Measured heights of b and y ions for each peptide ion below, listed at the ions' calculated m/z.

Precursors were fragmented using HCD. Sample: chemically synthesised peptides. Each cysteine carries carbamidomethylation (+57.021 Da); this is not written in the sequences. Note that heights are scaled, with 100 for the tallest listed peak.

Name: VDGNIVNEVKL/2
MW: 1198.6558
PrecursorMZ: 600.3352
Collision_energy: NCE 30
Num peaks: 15
132.102 6 y1
215.103 55 b2
260.197 81 y2
272.124 17 b3
359.265 21 y3
386.167 30 b4
488.308 12 y4
499.251 33 b5
602.351 62 y5
701.419 100 y6
814.503 32 y7
841.405 14 b8
928.546 12 y8
985.568 84 y9
1100.595 62 y10

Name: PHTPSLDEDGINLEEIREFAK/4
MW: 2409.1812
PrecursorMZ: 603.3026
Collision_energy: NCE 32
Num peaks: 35
147.113 22 y1
218.150 10 y2
235.119 53 b2
260.629 2 b5++
336.167 21 b3
365.218 5 y3
374.685 14 b7++
382.227 2 y6++
433.219 2 b4
439.206 3 b8++
446.748 4 y7++
496.720 5 b9++
511.269 14 y8++
520.251 36 b5
525.230 3 b10++
567.811 22 y9++
624.833 100 y10++
633.336 9 b6
650.362 10 y5
681.375 18 y11++
692.348 3 y18+++
709.886 69 y12++
748.362 25 b7
763.446 9 y6
767.399 61 y13++
831.920 27 y14++
880.921 8 b16++
889.434 22 y15++
892.489 15 y7
945.976 4 y16++
989.492 7 y17++
1021.531 32 y8
1049.453 12 b10
1134.615 11 y9
1248.658 11 y10

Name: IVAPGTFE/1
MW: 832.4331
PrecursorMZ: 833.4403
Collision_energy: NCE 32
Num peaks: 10
148.060 1 y1
213.160 8 b2
284.197 3 b3
295.129 11 y2
396.177 4 y3
453.198 3 y4
539.319 1 b6
550.251 100 y5
621.288 22 y6
686.387 1 b7

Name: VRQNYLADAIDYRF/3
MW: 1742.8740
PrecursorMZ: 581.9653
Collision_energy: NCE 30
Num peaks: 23
166.086 37 y1
322.187 6 y2
331.174 26 b5++
357.184 8 y5++
387.716 11 b6++
423.235 6 b7++
480.749 14 b8++
485.251 85 y3
498.278 37 b4
516.267 5 b9++
572.809 5 b10++
600.278 100 y4
661.342 98 b5
713.362 53 y5
774.426 41 b6
784.399 38 y6
789.905 4 b13++
845.463 18 b7
899.426 59 y7
960.490 26 b8
970.463 60 y8
1031.527 23 b9
1083.547 7 y9

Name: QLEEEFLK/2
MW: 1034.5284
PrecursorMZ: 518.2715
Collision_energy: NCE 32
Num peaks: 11
147.113 91 y1
242.150 10 b2
260.197 51 y2
371.193 3 b3
407.265 47 y3
454.242 3 y7++
536.308 49 y4
665.350 69 y5
794.393 100 y6
889.430 3 b7
907.477 16 y7

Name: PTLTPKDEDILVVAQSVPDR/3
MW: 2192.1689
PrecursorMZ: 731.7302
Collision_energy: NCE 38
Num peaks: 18
175.119 83 y1
199.108 22 b2
312.192 8 b3
387.199 62 y3
413.239 22 b4
486.267 25 y4
499.245 28 b9++
555.787 7 b10++
573.299 49 y5
701.358 54 y6
772.395 100 y7
871.463 74 y8
882.457 6 b8
970.532 33 y9
997.484 48 b9
1083.616 6 y10
1110.568 55 b10
1223.652 22 b11